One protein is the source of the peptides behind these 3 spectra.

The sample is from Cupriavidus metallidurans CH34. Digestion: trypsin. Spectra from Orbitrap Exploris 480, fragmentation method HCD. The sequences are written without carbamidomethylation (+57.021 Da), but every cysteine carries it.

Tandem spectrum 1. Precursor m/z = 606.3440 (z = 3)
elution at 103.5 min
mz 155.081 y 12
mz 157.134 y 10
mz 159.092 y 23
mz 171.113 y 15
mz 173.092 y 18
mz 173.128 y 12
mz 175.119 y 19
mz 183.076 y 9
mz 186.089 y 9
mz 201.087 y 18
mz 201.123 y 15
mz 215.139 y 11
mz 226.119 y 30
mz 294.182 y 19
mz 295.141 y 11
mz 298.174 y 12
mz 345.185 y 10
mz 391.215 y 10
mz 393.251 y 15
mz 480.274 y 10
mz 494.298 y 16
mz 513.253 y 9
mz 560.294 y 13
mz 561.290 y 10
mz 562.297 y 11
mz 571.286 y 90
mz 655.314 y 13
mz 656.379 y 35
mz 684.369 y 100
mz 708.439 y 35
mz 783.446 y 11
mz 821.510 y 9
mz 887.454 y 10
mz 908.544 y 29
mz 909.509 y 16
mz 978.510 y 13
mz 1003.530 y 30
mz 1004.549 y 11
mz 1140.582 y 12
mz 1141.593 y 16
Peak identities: y2 +FK at 294.182; y3 +V at 393.251; y4 +T at 494.298; y7 +LTI at 821.510; y8 +S at 908.544; b3 +TSR at 345.185; b5 +PE at 571.286; b6 +L at 684.369; b7(2+) +P at 391.215; b9-18 at 978.510; a6 at 656.379; int. SL-28 at 173.128; int. SL at 201.123; int. LT at 215.139; int. PQ at 226.119
Top candidate: TSRPELPQSLTITVFK
Match probability: 99%

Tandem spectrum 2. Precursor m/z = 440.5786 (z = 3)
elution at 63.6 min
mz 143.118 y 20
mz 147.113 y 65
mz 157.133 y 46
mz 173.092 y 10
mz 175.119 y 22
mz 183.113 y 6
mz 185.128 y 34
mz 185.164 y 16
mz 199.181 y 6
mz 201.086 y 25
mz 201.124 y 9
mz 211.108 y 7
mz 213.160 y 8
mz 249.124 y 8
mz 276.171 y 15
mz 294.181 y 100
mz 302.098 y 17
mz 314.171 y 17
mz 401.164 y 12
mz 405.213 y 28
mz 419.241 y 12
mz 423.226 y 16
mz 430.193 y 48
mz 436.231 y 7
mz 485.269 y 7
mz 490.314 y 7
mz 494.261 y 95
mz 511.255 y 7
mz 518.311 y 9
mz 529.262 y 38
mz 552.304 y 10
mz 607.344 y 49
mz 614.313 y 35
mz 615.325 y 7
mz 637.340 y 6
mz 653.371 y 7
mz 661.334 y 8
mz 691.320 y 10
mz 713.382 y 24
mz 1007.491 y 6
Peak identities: y1 +K at 147.113; y2 +F at 294.181; y3 +E at 423.226; y4 +A at 494.261; y5 +I at 607.344; b2 +AL at 185.128; b5 +KN(+0.98)G at 485.269; b6 +E at 614.313; b7 +V at 713.382; y2-18 at 276.171; y3-18 at 405.213; a2 at 157.133; int. AE-28 at 173.092; int. VI-28 at 185.164; int. AE at 201.086; int. VI at 213.160; int. N(+0.98)GE at 302.098; int. IAE at 314.171; int. N(+0.98)GEV at 401.164; int. KN(+0.98)GE at 430.193
Top candidate: ALKN(+0.98)GEVIAEFK
Match probability: 95%

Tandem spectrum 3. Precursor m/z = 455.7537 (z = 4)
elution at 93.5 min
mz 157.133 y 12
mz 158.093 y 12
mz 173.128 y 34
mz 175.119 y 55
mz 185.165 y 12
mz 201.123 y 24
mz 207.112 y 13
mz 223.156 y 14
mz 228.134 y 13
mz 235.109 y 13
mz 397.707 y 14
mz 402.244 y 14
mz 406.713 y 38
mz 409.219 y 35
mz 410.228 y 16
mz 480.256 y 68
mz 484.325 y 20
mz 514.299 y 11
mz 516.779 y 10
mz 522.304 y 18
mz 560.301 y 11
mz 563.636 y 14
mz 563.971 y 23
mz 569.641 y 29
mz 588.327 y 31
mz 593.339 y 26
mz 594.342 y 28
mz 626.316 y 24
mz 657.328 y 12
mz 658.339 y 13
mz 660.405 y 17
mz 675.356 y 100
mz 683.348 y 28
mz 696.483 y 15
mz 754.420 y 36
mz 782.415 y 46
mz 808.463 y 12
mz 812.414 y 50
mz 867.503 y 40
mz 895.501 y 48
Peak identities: y1 +R at 175.119; y3 +LN at 402.244; y4 +W at 588.327; y5 +S at 675.356; y6 +H at 812.414; y6(2+) at 406.713; y15(3+) at 569.641; b2 +IS at 201.123; b9 at 895.501; y1-17 at 158.093; y5-17 at 658.339; y6-18(2+) at 397.707; a2 at 173.128; a9 at 867.503; int. LN at 228.134
Top candidate: ISLRPGDGVIHSWLNR
Match probability: 99%

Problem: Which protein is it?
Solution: Aconitate hydratase B (acnB, Q1LCH1).

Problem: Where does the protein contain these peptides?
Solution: TSRPELPQSLTITVFK (157-172), ALKNGEVIAEFK (318-329), ISLRPGDGVIHSWLNR (473-488).

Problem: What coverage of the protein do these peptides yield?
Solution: The sequence coverage is 44 of 863 residues, equal to 5%.